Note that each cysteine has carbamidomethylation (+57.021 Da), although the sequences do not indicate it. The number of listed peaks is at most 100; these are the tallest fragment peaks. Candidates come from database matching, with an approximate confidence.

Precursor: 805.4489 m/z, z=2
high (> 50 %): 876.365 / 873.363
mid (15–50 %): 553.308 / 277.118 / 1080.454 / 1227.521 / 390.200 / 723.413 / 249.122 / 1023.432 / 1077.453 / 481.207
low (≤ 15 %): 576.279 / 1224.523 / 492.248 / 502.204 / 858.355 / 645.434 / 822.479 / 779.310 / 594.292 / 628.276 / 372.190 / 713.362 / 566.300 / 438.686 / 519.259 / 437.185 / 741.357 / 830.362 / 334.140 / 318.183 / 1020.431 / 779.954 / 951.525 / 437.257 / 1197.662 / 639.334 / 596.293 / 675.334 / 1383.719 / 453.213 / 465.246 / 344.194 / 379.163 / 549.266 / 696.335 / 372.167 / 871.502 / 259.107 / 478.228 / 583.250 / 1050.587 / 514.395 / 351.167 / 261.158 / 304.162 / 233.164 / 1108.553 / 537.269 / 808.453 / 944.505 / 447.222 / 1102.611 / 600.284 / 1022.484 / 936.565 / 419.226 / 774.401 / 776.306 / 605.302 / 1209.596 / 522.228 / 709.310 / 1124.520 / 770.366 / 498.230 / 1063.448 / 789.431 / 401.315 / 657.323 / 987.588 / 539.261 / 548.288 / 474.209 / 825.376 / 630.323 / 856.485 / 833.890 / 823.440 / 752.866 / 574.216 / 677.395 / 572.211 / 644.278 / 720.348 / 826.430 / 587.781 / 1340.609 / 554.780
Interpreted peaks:
y5 553.308
b6-H2O 657.323
b6 675.334
y7 723.413
y8 822.479
b9 944.505
y10 1050.587
y11 1197.662
y13 1383.719
Match: LLGEFDLVGIPPSPR [90%]
PTMs: none | Calculated mass: 1608.8875 Da | Precursor error: -2.7 ppm | Explained intensity: 12% | Backbone bonds with an ion: 8 of 14 | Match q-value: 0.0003 | Observed mass: 1608.883 Da | Stretches of unproven order: G3-E4, P11-R15

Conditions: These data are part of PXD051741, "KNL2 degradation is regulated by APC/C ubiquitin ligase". In terms of species, the sample is from Arabidopsis thaliana. Conditions of this sample: extract: IgG bead affinity purification, in-gel tryptic digest. Digestion was done with trypsin. What were the spectra measured on? maXis.